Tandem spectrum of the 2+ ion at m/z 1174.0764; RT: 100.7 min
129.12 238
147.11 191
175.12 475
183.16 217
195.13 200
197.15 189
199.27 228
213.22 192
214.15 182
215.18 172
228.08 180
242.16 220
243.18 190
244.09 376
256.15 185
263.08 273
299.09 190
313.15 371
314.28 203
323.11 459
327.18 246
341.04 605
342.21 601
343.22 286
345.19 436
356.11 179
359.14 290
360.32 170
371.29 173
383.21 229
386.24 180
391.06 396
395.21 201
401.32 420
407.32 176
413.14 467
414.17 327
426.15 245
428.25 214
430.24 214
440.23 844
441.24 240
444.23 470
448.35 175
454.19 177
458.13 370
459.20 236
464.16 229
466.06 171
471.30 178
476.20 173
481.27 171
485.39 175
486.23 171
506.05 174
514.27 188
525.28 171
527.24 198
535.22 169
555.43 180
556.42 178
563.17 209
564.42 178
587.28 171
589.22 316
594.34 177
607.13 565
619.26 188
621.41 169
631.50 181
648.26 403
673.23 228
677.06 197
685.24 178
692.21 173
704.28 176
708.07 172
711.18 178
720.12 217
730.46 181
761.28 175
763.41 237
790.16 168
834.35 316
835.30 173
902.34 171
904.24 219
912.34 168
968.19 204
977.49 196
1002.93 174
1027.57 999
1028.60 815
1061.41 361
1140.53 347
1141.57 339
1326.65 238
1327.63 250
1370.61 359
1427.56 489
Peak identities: y1+ at 175.12, y4+ at 444.23, y6+ at 648.26, y7+ at 834.35, y9+ at 1061.41, y12+ at 1370.61, y13+ at 1427.56, b4+ at 345.19, b6+ at 607.13, b7+ at 720.12, b10+ at 977.49, y4-H2O+ at 426.15, b3-H2O+ at 256.15, b4-H2O+ at 327.18, b6-H2O+ at 589.22, b9-H2O+ at 902.34, a5+ at 464.16, a7+ at 692.21, y7+ iso1 at 835.30
Best match: TDGAM[+15.9949]DITVGPLVNLWGFGPDR 0.90
PTMs: oxidation on M5
Formula: C104H159N27O33S
Explained intensity: 23%
Bond coverage: 10 of 21
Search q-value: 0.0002
Order not shown by the fragments: T1-A4, M5-D6, T8-V9, P11-V13, N14-L15, G17-F18, G19-D21

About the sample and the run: Sample species: Salmonella phage SPN3US. Conditions of this sample: material: cells; medium: M9CA medium with glucose. Protein digestion was performed with trypsin. The spectra were recorded on Orbitrap Fusion Lumos. Expect fragment mass errors of up to 0.5 m/z.